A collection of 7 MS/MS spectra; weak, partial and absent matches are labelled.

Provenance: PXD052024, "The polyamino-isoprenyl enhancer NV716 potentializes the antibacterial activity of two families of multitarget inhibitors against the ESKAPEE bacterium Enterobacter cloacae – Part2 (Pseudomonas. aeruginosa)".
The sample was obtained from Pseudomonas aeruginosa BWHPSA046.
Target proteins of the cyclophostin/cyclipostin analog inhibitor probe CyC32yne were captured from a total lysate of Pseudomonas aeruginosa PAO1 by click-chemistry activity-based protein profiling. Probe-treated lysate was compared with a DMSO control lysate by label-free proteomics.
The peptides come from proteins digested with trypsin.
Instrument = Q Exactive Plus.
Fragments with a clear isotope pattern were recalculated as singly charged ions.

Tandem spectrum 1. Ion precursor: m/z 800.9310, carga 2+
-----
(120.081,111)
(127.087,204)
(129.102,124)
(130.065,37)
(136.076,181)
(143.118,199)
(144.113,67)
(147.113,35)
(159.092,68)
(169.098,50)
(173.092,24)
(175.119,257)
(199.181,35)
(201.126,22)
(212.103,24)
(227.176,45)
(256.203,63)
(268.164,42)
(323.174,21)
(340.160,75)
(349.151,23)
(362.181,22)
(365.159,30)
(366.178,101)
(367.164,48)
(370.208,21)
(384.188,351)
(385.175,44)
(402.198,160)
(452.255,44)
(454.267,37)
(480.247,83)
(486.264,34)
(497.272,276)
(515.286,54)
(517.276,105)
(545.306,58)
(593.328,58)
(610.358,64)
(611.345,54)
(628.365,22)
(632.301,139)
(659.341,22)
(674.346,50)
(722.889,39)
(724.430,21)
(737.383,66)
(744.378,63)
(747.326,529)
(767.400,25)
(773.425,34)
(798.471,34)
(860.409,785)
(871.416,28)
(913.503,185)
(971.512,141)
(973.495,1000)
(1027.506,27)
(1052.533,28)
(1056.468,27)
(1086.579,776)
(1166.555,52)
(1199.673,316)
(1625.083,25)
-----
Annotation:
- y1 +R, 175.119
- y4 +NLD, 517.276
- y5 +D, 632.301
- y6 +D, 747.326
- y7 +I, 860.409
- y8 +L, 973.495
- y9 +L, 1086.579
- y10 +L, 1199.673
- b3 +ETK(carb), 402.198
- b4 +L, 515.286
- b5 +L, 628.365
- y6-H2O^2, 365.159
- b3-H2O, 384.188
- b3-NH3, 385.175
- b4-H2O, 497.272
- b5-H2O, 610.358
- b5-NH3, 611.345
- b6-NH3, 724.430
- int LL-CO, 199.181
- int LL, 227.176
Candidates, best first:
1) ETK(carb)LLLIDDNLDR (0.90)
Intensity explained: 65%; Taxon: Pseudomonas aeruginosa; Residues the ladder does not order: E1-K3, N10-D12

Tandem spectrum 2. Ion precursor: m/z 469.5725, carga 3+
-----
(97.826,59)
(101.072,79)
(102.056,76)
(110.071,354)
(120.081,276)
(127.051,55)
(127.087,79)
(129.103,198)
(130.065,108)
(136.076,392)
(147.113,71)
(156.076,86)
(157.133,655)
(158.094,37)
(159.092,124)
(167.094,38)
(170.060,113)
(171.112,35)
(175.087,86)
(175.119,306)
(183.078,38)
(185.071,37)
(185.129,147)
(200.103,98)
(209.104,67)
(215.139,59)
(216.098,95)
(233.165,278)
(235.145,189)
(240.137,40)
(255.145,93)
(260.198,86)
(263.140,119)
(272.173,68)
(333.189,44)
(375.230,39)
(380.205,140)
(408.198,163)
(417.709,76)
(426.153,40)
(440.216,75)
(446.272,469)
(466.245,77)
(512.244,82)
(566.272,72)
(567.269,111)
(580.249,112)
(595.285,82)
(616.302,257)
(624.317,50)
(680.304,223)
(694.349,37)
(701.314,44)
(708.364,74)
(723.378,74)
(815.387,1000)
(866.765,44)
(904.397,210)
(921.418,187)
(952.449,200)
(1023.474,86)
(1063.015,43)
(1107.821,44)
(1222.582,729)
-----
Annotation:
- y1 +R, 175.119
- y6, 815.387
- y6^2, 408.198
- y7 +H, 952.449
- y8 +A, 1023.474
- y8^2, 512.244
- y10 +AQ, 1222.582
- b2 +AI, 185.129
- y1-NH3, 158.094
- y5-NH3, 701.314
- y9-H2O^2, 567.269
- a2, 157.133
- int AQ, 200.103
- int AH, 209.104
- immonium Q, 101.072
- immonium E, 102.056
- immonium H, 110.071
Candidates, best first:
1) AIAQAHPD(cam)ELER (0.15)
2) AIAQAHPDE(cam)LER (0.15)
3) AIAQAHPDELE(cam)R (0.10)
4) another sequence or form (0.60)
Too few site-determining ions to place the modification firmly.

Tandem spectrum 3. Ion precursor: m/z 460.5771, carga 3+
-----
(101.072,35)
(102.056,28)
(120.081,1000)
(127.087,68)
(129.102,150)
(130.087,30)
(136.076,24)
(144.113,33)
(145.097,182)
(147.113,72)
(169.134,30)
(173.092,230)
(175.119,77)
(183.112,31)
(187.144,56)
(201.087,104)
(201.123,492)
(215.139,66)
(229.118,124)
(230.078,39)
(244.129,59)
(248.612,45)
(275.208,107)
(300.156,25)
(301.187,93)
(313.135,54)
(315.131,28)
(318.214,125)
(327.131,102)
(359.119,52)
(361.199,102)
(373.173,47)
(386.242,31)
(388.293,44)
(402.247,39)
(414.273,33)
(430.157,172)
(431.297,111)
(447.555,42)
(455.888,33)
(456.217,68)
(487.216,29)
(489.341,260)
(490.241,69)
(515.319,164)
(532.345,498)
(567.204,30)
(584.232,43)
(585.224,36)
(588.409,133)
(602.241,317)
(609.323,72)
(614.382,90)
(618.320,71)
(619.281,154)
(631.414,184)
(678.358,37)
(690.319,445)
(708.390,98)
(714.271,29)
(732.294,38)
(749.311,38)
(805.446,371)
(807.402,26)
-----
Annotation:
- y1 +K, 147.113
- y2 +K(carb), 318.214
- y3 +L, 431.297
- y4 +T, 532.345
- y5 +V, 631.414
- b2 +TA, 173.092
- b3 +A, 244.129
- b4 +E, 373.173
- b5 +N, 487.216
- b6 +D, 602.241
- b7 +F, 749.311
- y1-H2O, 129.102
- y1-NH3, 130.087
- y2-NH3, 301.187
- y3-NH3, 414.273
- y4-NH3, 515.319
- y5-NH3, 614.382
- b6-H2O, 584.232
- a2, 145.097
- int VT-H2O, 183.112
- int TL-CO, 187.144
- int AE, 201.087
- int VT, 201.123
- int TL, 215.139
- int ND, 230.078
- int AEN, 315.131
- int END, 359.119
- int TLK(carb), 386.242
- int AEND, 430.157
- immonium E, 102.056
- immonium F, 120.081
Candidates, best first:
1) TAAENDFVTLK(carb)K (0.90)
Intensity explained: 61%; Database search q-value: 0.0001; Taxon: Homo sapiens; Residues the ladder does not order: T1-A2

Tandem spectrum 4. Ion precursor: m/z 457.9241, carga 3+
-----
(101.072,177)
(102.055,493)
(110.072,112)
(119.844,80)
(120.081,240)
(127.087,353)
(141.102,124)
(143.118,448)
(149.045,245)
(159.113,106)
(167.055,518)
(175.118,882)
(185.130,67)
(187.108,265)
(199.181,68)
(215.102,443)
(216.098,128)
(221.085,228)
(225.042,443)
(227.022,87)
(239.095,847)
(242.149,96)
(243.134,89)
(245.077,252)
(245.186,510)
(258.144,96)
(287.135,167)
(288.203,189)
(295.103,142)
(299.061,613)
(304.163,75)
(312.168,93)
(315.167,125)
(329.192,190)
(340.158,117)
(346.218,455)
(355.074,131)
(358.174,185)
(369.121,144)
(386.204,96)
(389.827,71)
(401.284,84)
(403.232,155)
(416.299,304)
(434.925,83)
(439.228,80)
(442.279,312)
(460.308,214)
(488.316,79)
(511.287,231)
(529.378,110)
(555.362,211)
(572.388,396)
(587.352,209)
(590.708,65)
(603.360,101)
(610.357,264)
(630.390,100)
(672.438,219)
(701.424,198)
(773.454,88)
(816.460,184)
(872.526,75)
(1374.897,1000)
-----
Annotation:
- y1 +R, 175.118
- y2 +K(carb), 346.218
- y4 +LL, 572.388
- y5 +E, 701.424
- y6 +D, 816.460
- b2 +VS, 187.108
- b3 +Q, 315.167
- b4 +A, 386.204
- y2-NH3, 329.192
- y3-NH3, 442.279
- y4-NH3, 555.362
- b5-H2O, 439.228
- a2, 159.113
- int AAV, 242.149
- int SQA, 287.135
- int SQAA, 358.174
- immonium Q, 101.072
- immonium E, 102.055
Candidates, best first:
1) VSQAAVDELLK(carb)R (0.90)
Intensity explained: 31%; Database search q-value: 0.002; Residues the ladder does not order: V1-S2, A5-V6

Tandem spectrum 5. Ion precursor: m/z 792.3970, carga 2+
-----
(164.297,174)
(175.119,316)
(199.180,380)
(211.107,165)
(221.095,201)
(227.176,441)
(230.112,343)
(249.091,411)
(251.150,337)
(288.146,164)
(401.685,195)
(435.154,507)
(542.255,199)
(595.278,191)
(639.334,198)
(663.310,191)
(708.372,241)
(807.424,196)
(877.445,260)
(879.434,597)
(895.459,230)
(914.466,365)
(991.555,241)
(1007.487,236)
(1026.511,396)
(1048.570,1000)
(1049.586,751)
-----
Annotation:
- y5, 595.278
- y6 +L, 708.372
- y7 +V, 807.424
- y9 +AL, 991.555
- y10 +G, 1048.570
- b2 +M(ox)T, 249.091
- b4 +DA, 435.154
- b11-H2O, 1026.511
- a2, 221.095
Candidates, best first:
1) M(ox)TDAVGALVLGNNYK at M+2 (0.90)
Intensity explained: 38%; Taxon: Pseudomonas aeruginosa; Residues the ladder does not order: M1-T2, D3-A4, A7-L8, G11-K15

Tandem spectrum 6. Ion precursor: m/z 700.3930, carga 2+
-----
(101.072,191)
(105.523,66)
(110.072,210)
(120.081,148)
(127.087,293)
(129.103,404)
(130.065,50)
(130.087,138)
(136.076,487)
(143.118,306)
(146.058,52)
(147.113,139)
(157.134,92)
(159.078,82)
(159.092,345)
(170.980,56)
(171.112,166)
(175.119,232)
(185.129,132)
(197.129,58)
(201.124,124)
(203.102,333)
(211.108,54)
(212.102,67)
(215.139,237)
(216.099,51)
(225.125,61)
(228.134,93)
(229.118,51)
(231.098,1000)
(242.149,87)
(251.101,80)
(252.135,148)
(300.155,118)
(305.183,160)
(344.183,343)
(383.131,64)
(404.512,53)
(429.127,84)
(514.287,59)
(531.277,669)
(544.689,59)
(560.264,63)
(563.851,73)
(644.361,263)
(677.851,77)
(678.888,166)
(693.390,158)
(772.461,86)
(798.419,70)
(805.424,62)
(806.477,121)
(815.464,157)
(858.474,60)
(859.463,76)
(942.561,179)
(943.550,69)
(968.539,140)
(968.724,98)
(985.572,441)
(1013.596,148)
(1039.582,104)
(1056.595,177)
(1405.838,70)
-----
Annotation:
- y1 +K, 147.113
- y3 +GT, 305.183
- y5 +PE, 531.277
- y6 +L, 644.361
- y7 +K(carb), 815.464
- y9 +GL, 985.572
- y10 +A, 1056.595
- b2 +TE, 231.098
- b3 +L, 344.183
- y1-H2O, 129.103
- y1-NH3, 130.087
- y9-NH3, 968.539
- y10-NH3, 1039.582
- a2, 203.102
- int LAG, 242.149
Candidates, best first:
1) TELAGLK(carb)LPEGTK (0.90)
Intensity explained: 43%; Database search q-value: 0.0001; Taxon: Pseudomonas aeruginosa; Residues the ladder does not order: T1-E2, G5-L6, P9-E10, G11-T12

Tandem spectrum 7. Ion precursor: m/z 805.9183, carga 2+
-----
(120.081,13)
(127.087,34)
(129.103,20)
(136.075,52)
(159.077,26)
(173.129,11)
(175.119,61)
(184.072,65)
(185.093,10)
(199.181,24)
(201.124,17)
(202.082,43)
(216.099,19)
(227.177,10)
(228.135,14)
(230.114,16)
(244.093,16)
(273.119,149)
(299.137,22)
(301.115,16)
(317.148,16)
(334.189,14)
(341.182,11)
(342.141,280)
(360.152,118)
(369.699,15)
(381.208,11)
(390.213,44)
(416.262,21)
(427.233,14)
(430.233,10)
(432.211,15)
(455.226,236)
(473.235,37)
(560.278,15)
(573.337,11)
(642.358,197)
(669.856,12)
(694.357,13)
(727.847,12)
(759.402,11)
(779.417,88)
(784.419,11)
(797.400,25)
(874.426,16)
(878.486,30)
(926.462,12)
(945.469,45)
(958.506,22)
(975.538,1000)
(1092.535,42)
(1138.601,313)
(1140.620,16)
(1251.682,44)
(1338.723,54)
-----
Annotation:
- y1 +R, 175.119
- y4 +AVA, 416.262
- y6 +PE, 642.358
- y7 +H, 779.417
- y7^2, 390.213
- y8 +V, 878.486
- y9 +P, 975.538
- y10 +Y, 1138.601
- y11 +L, 1251.682
- y12 +S, 1338.723
- b2 +(carb)-SA, 202.082
- b3 +A, 273.119
- b4 +S, 360.152
- b5 +L, 473.235
- y7-H2O^2, 381.208
- y9-NH3, 958.506
- b2-H2O, 184.072
- b4-H2O, 342.141
- b5-H2O, 455.226
- parent-NH3^2, 797.400
- int AS, 159.077
- int SL-CO, 173.129
- int SL, 201.124
- int AAS, 230.114
- int PVH, 334.189
- immonium Y, 136.075
Candidates, best first:
1) (carb)-SAASLYPVHPEAVAR (0.90)
Intensity explained: 86%; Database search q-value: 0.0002; Taxon: Pseudomonas aeruginosa; Residues the ladder does not order: S1-A2, P10-E11, A12-A14